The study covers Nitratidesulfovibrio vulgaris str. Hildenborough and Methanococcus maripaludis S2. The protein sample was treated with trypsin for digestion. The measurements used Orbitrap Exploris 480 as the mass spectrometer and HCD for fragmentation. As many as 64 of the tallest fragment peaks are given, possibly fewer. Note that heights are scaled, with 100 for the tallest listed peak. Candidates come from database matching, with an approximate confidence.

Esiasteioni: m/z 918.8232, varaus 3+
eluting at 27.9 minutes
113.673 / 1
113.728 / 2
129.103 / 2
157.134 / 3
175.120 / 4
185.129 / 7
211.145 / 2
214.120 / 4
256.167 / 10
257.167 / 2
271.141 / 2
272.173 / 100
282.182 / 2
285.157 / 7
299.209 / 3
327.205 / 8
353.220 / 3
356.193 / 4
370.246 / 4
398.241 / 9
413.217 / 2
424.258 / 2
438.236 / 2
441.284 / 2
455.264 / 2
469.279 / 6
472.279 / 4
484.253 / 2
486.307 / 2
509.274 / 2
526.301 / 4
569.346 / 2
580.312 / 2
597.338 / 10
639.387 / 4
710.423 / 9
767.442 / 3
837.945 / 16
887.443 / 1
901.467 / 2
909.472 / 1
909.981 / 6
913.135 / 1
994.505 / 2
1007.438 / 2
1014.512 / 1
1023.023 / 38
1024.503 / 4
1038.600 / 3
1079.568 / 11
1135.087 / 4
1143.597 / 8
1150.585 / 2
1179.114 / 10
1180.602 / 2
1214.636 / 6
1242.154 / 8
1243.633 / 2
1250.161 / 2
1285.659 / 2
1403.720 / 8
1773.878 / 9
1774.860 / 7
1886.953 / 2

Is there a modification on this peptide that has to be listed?
No, nothing to report.

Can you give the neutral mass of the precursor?
2753.448 Da [(m/z − 1.00728) × 3].

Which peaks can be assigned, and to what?
157.13,a2
175.12,y1
185.13,b2
211.15,internal LP
214.12,internal AAA
256.17,b3
271.14,internal AAQ
272.17,y2
285.16,internal AAAA
299.21,a4
327.21,b4
370.25,a5
398.24,b5
441.28,a6
469.28,b6
569.35,a7
580.31,b7-NH3
597.34,b7
710.42,b8
767.44,y7
837.95,y15 2+
994.51,b20 2+
1014.51,b21-NH3 2+
1023.02,b21 2+
1038.60,y10
1079.57,y20 2+
1135.09,y21-NH3 2+
1143.60,y21 2+
1179.11,y22 2+
1214.64,y23 2+
1242.15,b25 2+
1285.66,y25 2+

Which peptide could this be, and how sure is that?
LAAAAAQLPTGDPMRHDTAVGPLIDPR
Certainty: 0.99

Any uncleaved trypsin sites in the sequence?
No cut occurred after R15, so the count is 1.